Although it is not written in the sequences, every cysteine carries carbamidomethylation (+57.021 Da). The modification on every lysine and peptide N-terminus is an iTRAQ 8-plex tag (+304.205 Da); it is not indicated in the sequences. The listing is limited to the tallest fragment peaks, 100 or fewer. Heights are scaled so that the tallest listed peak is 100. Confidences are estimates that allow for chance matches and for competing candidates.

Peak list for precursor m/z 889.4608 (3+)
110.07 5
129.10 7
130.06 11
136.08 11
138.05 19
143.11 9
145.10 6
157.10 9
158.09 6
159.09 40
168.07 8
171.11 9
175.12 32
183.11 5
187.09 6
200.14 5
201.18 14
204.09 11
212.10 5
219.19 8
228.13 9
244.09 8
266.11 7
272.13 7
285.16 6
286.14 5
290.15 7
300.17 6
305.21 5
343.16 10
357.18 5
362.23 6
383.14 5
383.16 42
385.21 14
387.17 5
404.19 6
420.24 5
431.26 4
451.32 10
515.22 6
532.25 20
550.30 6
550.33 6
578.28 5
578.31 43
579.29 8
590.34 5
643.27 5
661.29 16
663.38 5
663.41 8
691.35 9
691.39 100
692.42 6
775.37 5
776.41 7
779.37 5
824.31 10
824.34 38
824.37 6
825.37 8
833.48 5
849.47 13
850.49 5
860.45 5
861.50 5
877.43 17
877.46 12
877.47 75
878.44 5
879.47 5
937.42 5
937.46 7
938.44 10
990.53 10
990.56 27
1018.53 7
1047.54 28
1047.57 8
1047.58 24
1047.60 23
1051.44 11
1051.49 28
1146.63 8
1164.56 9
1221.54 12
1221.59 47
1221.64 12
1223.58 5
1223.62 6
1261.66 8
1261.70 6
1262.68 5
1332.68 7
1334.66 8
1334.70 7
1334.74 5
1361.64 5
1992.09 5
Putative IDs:
* GSELWLGVDALGLNIYEQNDR: 99%
Monoisotopic mass: 2665.3654 Da; Mass error: -1.8 ppm; Explained intensity: 55%; Backbone bonds with an ion: 19 of 20; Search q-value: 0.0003; Protein's organism: Felis catus; Measured neutral mass: 2665.361 Da; Residues whose order the peaks leave open: S2-E3
Explained peaks: GV-CO internal = 129.10, imm Y = 136.08, GV internal = 157.10, y1-NH3 = 158.09, imm W = 159.09, LG internal = 171.11, y1 = 175.12, LN-CO internal = 200.14, LN internal = 228.13, VDA internal = 286.14, y2 = 290.15, LW internal = 300.17, DALG internal = 357.18, b1 = 362.23, LGVD internal = 385.21, y3 = 404.19, b2-H2O = 431.26, y4-NH3 = 515.22, y4 = 532.25, a3 = 550.30, b3 = 578.31, y5 = 661.29, b4 = 691.39, y6 = 824.34, a5 = 849.47, b5 = 877.47, y7 = 937.42, b6 = 990.56, b7 = 1047.58, y8 = 1051.49, b8 = 1146.63, y9 = 1164.56, y10 = 1221.59, b9 = 1261.66, y11 = 1334.66

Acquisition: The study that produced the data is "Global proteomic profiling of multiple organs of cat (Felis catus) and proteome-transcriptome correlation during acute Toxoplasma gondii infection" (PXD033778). The sample is from Felis catus. The sample: time: 7 days post-infection. Digestion was done with trypsin. What were the spectra measured on? TripleTOF 5600.